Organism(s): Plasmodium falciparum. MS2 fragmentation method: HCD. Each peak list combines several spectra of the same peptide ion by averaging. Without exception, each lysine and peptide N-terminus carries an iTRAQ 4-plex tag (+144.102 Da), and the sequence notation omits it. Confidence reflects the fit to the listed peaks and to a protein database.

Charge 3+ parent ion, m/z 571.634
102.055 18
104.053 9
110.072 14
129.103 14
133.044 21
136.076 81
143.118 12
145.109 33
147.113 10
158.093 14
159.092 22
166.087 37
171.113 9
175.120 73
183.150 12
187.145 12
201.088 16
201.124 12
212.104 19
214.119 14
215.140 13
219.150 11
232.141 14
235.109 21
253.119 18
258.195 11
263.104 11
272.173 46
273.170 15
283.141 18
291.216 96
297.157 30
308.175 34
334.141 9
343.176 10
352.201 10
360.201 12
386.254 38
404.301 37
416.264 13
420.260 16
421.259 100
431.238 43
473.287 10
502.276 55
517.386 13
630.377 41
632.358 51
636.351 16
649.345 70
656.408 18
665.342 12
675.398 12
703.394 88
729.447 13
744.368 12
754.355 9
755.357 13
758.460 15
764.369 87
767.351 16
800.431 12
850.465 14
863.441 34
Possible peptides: {"YIPNAFVDFAANAR": "almost certain, 99%"}
Modified residues: only the fixed ones
Molecular formula: C77[13C]3H117N20[15N]O21
Monoisotopic mass: 1711.8804 Da
Intensity explained: 53%
Backbone bonds with an ion: 11 of 13
Order taken from the database: P3-N4, N12-A13
Peak assignments: 175.120: y1, 360.201: y3, 431.238: y4, 502.276: y5, 649.345: y6, 764.369: y7, 863.441: y8, 308.175: b1, 421.259: b2, 632.358: b4, 703.394: b5, 850.465: b6, 158.093: y1-NH3, 343.176: y3-NH3, 675.398: a5, 212.104: internal PN, 235.109: internal DF-CO, 263.104: internal DF, 283.141: internal PNA, 334.141: internal DFA, 136.076: imm Y, 145.109: whole tag